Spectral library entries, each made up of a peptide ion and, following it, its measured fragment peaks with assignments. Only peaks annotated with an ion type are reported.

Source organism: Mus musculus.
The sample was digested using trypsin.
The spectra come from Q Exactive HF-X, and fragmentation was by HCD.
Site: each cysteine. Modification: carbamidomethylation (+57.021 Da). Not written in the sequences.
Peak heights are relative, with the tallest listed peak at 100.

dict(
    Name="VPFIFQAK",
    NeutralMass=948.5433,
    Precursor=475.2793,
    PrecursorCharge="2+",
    peaks=[
    (425.745, 100, "y7++"),
    (753.430, 49, "y6"),
    (606.361, 44, "y5"),
    (217.134, 28, "internal-PF-CO"),
    (245.129, 27, "internal-PF"),
    (493.277, 26, "y4"),
    (850.480, 16, "y7"),
    (169.134, 16, "a2"),
    (197.129, 13, "b2"),
    (120.081, 12, "Imm-F"),
    (129.102, 7, "y1-H2O"),
    (358.213, 6, "internal-PFI"),
    (233.165, 6, "internal-FI-CO"),
    (261.158, 5, "internal-FI"),
    (147.113, 5, "y1"),
    (346.208, 5, "y3"),
    (276.134, 4, "internal-FQ"),
    (329.181, 4, "y3-NH3"),
    (328.199, 3, "y3-H2O"),
    (389.222, 3, "internal-IFQ"),
    (633.340, 2, "internal-PFIFQ"),
    (344.196, 2, "b3"),
    (347.170, 2, "internal-FQA"),
    (130.086, 2, "y1-NH3"),
    (460.256, 2, "internal-IFQA"),
    (736.399, 2, "y6-NH3"),
    (704.380, 1, "internal-PFIFQA")
]
)
Confidence: almost certain, 99%

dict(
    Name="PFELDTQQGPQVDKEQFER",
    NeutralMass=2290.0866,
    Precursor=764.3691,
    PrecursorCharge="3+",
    peaks=[
    (228.135, 100, "internal-QV"),
    (217.134, 71, "a2"),
    (1023.989, 60, "y17++"),
    (245.128, 44, "b2"),
    (1097.526, 41, "y18++"),
    (959.472, 41, "y16++"),
    (902.928, 39, "y15++"),
    (374.171, 38, "b3"),
    (845.412, 27, "y14++"),
    (175.120, 26, "y1"),
    (666.831, 21, "y11++"),
    (1015.482, 18, "y17-NH3++"),
    (951.461, 18, "y7"),
    (722.348, 14, "y12-NH3++"),
    (602.284, 13, "b5"),
    (200.140, 12, "internal-QV-CO"),
    (1014.982, 12, "y17-H2O++"),
    (758.694, 11, "p-NH3+++"),
    (1332.661, 11, "y11"),
    (836.425, 11, "y6"),
    (638.321, 10, "y10++"),
    (277.120, 10, "internal-FE"),
    (730.859, 10, "y12++"),
    (120.081, 10, "Imm-F"),
    (487.252, 9, "b4"),
    (101.072, 9, "Imm-Q"),
    (1275.632, 8, "y10"),
    (708.329, 8, "y5"),
    (758.363, 7, "p-H2O+++")
]
)
Confidence: almost certain, 99%

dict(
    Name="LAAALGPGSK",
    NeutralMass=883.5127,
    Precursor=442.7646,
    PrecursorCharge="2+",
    peaks=[
    (700.400, 100, "y8"),
    (130.086, 84, "y1-NH3"),
    (157.134, 81, "a2"),
    (185.129, 81, "b2"),
    (445.241, 58, "y5"),
    (129.103, 46, "y1-H2O"),
    (558.327, 40, "y6"),
    (771.443, 40, "y9"),
    (629.364, 34, "y7"),
    (388.220, 28, "y4"),
    (256.165, 26, "b3"),
    (147.113, 17, "y1")
]
)
Confidence: almost certain, 99%